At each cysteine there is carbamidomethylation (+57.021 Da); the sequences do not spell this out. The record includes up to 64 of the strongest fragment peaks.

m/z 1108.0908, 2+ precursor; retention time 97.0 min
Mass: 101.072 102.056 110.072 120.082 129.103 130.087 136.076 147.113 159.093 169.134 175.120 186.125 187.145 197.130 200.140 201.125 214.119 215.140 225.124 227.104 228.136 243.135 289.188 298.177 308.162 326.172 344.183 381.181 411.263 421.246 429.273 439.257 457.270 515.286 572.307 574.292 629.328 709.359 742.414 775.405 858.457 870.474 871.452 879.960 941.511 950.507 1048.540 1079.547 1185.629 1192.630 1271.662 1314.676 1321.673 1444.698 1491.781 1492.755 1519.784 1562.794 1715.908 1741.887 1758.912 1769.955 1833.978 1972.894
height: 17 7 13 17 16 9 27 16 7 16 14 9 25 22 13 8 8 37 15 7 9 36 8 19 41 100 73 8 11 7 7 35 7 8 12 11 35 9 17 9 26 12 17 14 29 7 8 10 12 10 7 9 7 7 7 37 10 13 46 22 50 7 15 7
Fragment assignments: 147.113 y1+, 289.188 y3+, 515.286 y5+, 572.307 y6+, 629.328 y7+, 742.414 y8+, 870.474 y9+, 941.511 y10+, 1185.629 y12+, 1314.676 y13+, 1562.794 y15+, 1758.912 y17+, 879.960 y17++, 243.135 b2+, 344.183 b3+, 457.270 b4+, 129.103 y1-H2O+, 130.087 y1-NH3+, 200.140 y2-H2O+, 201.125 y2-NH3+, 1741.887 y17-NH3+, 871.452 y17-NH3++, 225.124 b2-H2O+, 326.172 b3-H2O+, 439.257 b4-H2O+, 102.056 a1+, 215.140 a2+, 429.273 a4+, 169.134 int PV-CO, 197.130 int PV, 227.104 int PE, 228.136 int LGG, 298.177 int PVT, 411.263 int TIPV, 574.292 int PVTFE, 101.072 imm Q, 120.082 imm F
Proposed sequence: EITIPVTFESR(cit)AQLGGPEAAK
Match confidence: 55%
Alternative assignments: EITIPVTFESRAQ(deam)LGGPEAAK - 45%
The site of the modification is ambiguous.
Protein: Heat shock protein beta-1 (HSPB1, P04792)
Location: 178-198
Protein's organism: Homo sapiens

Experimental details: Species of origin: Homo sapiens. Experimental condition: material: saliva; clinical group: healthy. Fragmentation | HCD.